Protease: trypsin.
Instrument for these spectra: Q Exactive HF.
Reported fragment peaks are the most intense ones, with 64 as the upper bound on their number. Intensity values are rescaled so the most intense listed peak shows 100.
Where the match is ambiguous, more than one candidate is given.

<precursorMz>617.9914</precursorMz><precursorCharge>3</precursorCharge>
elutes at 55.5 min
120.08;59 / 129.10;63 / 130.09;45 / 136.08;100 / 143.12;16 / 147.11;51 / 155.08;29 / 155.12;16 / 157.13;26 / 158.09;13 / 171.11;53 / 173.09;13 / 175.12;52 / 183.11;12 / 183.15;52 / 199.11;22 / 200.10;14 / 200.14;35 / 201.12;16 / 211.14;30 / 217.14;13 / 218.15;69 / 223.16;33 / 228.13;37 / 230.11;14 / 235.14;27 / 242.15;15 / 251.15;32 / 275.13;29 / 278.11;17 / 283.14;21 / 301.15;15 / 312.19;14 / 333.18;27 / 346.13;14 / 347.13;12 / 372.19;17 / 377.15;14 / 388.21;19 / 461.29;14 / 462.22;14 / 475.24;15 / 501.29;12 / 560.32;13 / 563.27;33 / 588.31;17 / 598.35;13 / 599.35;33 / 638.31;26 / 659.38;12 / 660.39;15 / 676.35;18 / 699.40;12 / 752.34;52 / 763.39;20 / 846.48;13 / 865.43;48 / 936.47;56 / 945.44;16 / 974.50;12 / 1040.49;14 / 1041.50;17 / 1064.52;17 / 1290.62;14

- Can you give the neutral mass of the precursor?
  Multiplying (m/z − 1.00728) by 3 gives a neutral mass of 1850.952 Da.

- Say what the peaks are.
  {"y1 +K": 147.11, "y2 +A": 218.15, "y3 +D": 333.18, "y4 +E": 462.22, "y5 +T": 563.27, "y6 +L": 676.35, "y7 +S": 763.39, "y9 +NY": 1040.49, "b2 +TP": 199.11, "b3 +L": 312.19, "b6 +IHH": 699.40, "y1-H2O": 129.10, "y1-NH3": 130.09, "y2-H2O": 200.14, "y2-NH3": 201.12, "a2": 171.11, "TED internal": 346.13, "IHH internal": 388.21, "PLIH internal": 461.29, "LIHH internal": 501.29, "PLIHH internal": 598.35, "Y immonium": 136.08, "y9 13C": 1041.50}

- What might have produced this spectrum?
  TPLIHHINYSLTEDAK
Match probability: 99%
Further peaks fit a co-eluting peptide: ATQALNYNWR, 2+, precursor 618.81. Ions: b2 173.09, y1 175.12, b3 301.15, b4 372.19, y3 475.24, y4 638.31, y5 752.34, y6 865.43, y7 936.47, y8 1064.52